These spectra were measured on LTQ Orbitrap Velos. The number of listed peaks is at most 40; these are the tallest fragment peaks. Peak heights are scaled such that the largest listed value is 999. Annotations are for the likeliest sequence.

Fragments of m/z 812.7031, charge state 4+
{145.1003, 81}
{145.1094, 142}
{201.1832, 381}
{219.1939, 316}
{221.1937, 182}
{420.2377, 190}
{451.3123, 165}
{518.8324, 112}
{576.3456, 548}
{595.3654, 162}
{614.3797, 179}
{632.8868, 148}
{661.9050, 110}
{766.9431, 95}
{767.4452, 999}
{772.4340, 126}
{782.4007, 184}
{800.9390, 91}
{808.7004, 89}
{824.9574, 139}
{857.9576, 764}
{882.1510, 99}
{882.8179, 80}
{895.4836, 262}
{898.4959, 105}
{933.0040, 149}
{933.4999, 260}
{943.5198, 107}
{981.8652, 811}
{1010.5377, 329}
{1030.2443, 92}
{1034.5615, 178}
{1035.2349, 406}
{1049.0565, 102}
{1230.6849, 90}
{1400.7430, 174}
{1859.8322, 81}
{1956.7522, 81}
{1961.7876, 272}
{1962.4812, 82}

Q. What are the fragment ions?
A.
y1 +K[iTRAQ8plex]	451.3123
y2 +Y	614.3797
y5 +GFD	933.4999
y8(2+) +PAK[iTRAQ8plex]	767.4452
y9(2+) +D	824.9574
y13(2+)	1049.0565
y15(3+) +K[iTRAQ8plex]D	882.1510
y17(3+) +AI	943.5198
b1 +[iTRAQ8plex]-D	420.2377
b4(2+) +AIK[iTRAQ8plex]	518.8324
b5(2+) +D	576.3456
b6(2+) +I	632.8868
b10(2+)	857.9576
b13(3+) +PAK[iTRAQ8plex]	772.4340
b12-H2O(2+)	933.0040

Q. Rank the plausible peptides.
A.
* [iTRAQ8plex]-DAIK[iTRAQ8plex]DIGYDDPAK[iTRAQ8plex]GFDYK[iTRAQ8plex] | 0.99

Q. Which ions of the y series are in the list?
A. y1, y2, y5, y8, y9, y13, y15 and y17.

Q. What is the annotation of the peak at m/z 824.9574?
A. mz=824.9574; ion=y9(2+); description=the last 9 residues (DPAKGFDYK), charge 2+

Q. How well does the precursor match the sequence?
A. Using the theoretical m/z of 812.7035, one obtains an error of -0.4 ppm.